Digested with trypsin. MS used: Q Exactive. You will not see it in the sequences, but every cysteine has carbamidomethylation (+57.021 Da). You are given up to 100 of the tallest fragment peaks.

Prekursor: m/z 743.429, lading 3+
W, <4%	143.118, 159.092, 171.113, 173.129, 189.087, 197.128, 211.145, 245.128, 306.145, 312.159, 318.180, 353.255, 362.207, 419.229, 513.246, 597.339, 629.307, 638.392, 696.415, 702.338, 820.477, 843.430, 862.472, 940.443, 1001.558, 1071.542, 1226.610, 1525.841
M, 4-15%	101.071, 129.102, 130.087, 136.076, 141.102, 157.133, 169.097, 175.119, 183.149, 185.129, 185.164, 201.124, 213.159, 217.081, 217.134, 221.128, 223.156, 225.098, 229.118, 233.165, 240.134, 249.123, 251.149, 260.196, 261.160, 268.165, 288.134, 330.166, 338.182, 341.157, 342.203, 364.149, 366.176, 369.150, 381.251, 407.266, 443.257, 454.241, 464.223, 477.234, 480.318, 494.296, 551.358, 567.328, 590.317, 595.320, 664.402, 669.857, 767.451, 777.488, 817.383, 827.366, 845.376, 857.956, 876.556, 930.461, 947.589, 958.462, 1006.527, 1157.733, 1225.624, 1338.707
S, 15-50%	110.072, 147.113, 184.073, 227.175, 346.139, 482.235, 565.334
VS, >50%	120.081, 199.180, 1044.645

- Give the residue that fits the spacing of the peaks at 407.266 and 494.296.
  With a residue mass of 87.032, serine (S) matches the gap of 87.030.

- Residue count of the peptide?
  21 residues long.

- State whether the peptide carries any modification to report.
  None to report.

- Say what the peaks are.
  imm H (110.072) | imm F (120.081) | y1-H2O+ (129.102) | y1-NH3+ (130.087) | PA-CO internal (141.102) | LG-CO internal (143.118) | y1+ (147.113) | PA internal (169.097) | LG internal (171.113) | LP-CO internal (183.149) | VL-CO internal (185.164) | DT-CO internal (189.087) | a2+ (199.180) | LD-CO internal (201.124) | LP internal (211.145) | VL internal (213.159) | DT internal (217.081) | TF-CO internal (221.128) | HL-CO internal (223.156) | SH internal (225.098) | b2+ (227.175) | LD internal (229.118) | FL-CO internal (233.165) | TF internal (249.123) | HL internal (251.149) | y2+ (260.196) | FL internal (261.160) | PAV internal (268.165) | ASF-H2O internal (288.134) | ASF internal (306.145) | FLG internal (318.180) | LDT internal (330.166) | SHL internal (338.182) | b3+ (342.203) | DTF-H2O internal (346.139) | TFL internal (362.207) | DTF internal (364.149) | GSSH internal (369.150) | LPAV internal (381.251) | y3+ (407.266) | TFLG internal (419.229) | b4+ (443.257) | LDTF internal (477.234) | PAVLV internal (480.318) | y4+ (494.296) | PAVLVA internal (551.358) | y5+ (565.334) | b5+ (590.317) | y6+ (664.402) | y7+ (777.488) | y8+ (876.556) | y9+ (947.589) | y19++ (1001.558) | y10+ (1044.645) | b10+ (1071.542) | y11+ (1157.733)

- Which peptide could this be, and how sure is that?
  LLDTFLGSSHLPAVLVASFIK
Match confidence: 0.99
Next best: -

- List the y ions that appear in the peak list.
  y1, y2, y3, y4, y5, y6, y7, y8, y9, y10, y11 and y19.

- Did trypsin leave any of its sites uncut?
  Missed sites: 0.